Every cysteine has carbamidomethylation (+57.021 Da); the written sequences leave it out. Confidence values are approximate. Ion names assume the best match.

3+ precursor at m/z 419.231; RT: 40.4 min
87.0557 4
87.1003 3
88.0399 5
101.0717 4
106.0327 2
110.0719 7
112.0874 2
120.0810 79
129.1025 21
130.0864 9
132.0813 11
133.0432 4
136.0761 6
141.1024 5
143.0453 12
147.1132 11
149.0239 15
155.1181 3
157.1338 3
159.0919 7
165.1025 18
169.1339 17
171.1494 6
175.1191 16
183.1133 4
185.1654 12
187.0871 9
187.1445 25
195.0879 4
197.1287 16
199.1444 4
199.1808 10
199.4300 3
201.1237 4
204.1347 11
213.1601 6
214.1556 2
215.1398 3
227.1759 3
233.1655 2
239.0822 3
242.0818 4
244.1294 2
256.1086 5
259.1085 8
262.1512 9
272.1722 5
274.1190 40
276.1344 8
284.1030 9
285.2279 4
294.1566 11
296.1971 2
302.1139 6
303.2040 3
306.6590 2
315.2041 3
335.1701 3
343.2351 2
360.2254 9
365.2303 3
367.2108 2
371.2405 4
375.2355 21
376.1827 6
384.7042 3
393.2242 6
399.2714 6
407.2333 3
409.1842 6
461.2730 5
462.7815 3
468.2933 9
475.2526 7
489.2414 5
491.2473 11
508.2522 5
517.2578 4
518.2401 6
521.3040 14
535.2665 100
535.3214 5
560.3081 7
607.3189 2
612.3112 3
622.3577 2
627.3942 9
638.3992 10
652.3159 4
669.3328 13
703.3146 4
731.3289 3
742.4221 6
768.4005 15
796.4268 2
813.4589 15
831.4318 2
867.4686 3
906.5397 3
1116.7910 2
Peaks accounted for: 147.11 is y1 +K | 376.18 is y3 +DN | 475.25 is y4 +V | 612.31 is y5 +H | 306.66 is y5++ | 669.33 is y6 +G | 335.17 is y6++ | 768.40 is y7 +V | 384.70 is y7++ | 867.47 is y8 +V | 276.13 is b2 +FQ | 129.10 is y1-H2O | 130.09 is y1-NH3 | 244.13 is y2-NH3 | 259.11 is b2-NH3 | 294.16 is int. VGH | 393.22 is int. VVGH | 409.18 is int. GHVD | 87.06 is imm N | 88.04 is imm D | 101.07 is imm Q | 110.07 is imm H | 120.08 is imm F
Ranked matches:
#1 FQLVVGHVDNK (prob. 99%)
Modified residues: none | Calculated mass: 1254.6721 Da | Backbone bonds with an ion: 8 of 10 | Residues the ladder does not order: F1-Q2, D9-N10

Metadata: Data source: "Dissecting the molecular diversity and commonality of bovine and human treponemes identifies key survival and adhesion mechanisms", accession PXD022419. Recorded for this sample: organism: Treponema phagedenis; material: cell pellet. Proteins were digested with trypsin. Acquired on Q Exactive.